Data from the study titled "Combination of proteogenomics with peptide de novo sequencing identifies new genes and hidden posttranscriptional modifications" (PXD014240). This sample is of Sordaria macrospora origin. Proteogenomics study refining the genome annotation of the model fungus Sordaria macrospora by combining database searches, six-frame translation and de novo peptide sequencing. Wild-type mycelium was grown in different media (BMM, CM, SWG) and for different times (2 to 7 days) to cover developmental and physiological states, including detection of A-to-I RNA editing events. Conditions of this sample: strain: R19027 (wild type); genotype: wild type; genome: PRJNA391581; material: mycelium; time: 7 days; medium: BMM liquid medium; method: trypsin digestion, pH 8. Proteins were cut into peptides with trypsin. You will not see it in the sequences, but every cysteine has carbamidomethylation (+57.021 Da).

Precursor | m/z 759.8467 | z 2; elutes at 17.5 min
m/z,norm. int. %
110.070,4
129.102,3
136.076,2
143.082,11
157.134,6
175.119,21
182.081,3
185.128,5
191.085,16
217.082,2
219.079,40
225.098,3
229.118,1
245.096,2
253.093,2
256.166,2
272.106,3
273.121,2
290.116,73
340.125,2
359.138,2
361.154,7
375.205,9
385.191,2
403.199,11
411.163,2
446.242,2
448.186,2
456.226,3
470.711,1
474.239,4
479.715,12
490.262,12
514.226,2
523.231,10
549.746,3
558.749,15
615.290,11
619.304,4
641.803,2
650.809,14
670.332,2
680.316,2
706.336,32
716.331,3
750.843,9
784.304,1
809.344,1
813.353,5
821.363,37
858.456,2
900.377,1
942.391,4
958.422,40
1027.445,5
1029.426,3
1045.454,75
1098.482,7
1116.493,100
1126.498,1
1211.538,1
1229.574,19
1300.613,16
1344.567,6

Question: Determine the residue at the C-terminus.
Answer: Arginine (R)

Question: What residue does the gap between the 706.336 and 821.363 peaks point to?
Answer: Gap: 115.027 | Match: aspartate (D) | Residue mass: 115.027

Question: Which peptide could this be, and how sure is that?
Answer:
1) SMAIASHDSESIDR	very strong, 99%

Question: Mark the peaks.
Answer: [(110.070, "Imm-H"), (157.134, "int(AI-CO)"), (175.119, "y1"), (185.128, "int(AI)"), (191.085, "a2"), (217.082, "int(SE)"), (219.079, "b2"), (225.098, "int(SH)"), (229.118, "int(ID)"), (253.093, "int(HD)"), (256.166, "int(AIA)"), (272.106, "b3-H2O"), (273.121, "y2-NH3"), (290.116, "b3"), (340.125, "int(SHD)"), (375.205, "a4"), (385.191, "b4-H2O"), (403.199, "b4"), (411.163, "int(ASHD)"), (446.242, "a5"), (456.226, "b5-H2O"), (470.711, "y8-H2O^2"), (474.239, "b5"), (479.715, "y8^2"), (490.262, "y4"), (514.226, "y9-H2O^2"), (523.231, "y9^2"), (549.746, "y10-H2O^2"), (558.749, "y10^2"), (615.290, "y11^2"), (619.304, "y5"), (641.803, "y12-H2O^2"), (650.809, "y12^2"), (680.316, "b7-H2O"), (706.336, "y6"), (716.331, "y13^2"), (750.843, "p-H2O^2"), (813.353, "b8"), (821.363, "y7"), (958.422, "y8"), (1027.445, "y9-H2O"), (1029.426, "b10"), (1045.454, "y9"), (1098.482, "y10-H2O"), (1116.493, "y10"), (1211.538, "b12-H2O"), (1229.574, "y11"), (1300.613, "y12"), (1344.567, "b13")]

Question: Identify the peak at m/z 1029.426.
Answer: m/z 1029.426, ion b10, the first 10 residues (SMAIASHDSE), charge 1+.